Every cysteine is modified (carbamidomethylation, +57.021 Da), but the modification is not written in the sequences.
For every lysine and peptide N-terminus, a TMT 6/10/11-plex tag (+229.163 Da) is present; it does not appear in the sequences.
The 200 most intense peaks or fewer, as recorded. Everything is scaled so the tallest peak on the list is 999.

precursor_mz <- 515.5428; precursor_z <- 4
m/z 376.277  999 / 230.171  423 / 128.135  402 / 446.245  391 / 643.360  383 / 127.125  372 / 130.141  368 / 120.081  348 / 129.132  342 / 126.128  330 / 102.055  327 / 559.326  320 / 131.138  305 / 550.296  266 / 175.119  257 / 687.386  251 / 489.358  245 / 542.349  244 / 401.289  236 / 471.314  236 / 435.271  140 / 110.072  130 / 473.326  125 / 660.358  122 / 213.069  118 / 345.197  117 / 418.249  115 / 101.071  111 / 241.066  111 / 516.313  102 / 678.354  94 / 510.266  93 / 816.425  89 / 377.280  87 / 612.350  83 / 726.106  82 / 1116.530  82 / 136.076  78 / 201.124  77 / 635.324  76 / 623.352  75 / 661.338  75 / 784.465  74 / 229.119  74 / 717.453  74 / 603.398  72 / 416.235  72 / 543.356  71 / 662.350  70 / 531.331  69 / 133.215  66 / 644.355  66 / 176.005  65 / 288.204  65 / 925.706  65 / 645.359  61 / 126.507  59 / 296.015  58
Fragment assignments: 101.071 = imm. Q; 102.055 = imm. E; 126.128 = tag reporter; 127.125 = tag reporter; 128.135 = tag reporter; 129.132 = tag reporter; 130.141 = tag reporter; 131.138 = tag reporter; 230.171 = cleaved tag; 345.197 = b1; 376.277 = y1; 377.280 = y1 13C; 418.249 = a2; 446.245 = b2; 489.358 = y2; 531.331 = a3; 559.326 = b3; 603.398 = y3; 687.386 = b4; 717.453 = y4; 816.425 = b5; 1116.530 = b8
Top candidate: DTLQEANDILNNLK - 0.99
Precursor error: +2.8 ppm | Backbone bonds with an ion: 10 of 13 | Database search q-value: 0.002 | From protein: Laminin subunit gamma-1 (LAMC1, P11047) | Protein positions: 1358-1371 | Precursor neutral mass: 2058.142 Da

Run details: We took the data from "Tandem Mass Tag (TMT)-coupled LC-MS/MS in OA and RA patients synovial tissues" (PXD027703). The sample under study is from Homo sapiens. Sample conditions: run type: fraction series; material: synovial tissue; mixed groups: rheumatoid arthritis pools and osteoarthritis pools; extract: high pH reversed-phase peptide fraction. Proteolytic enzyme: trypsin. Run on Q Exactive, fragmented with HCD.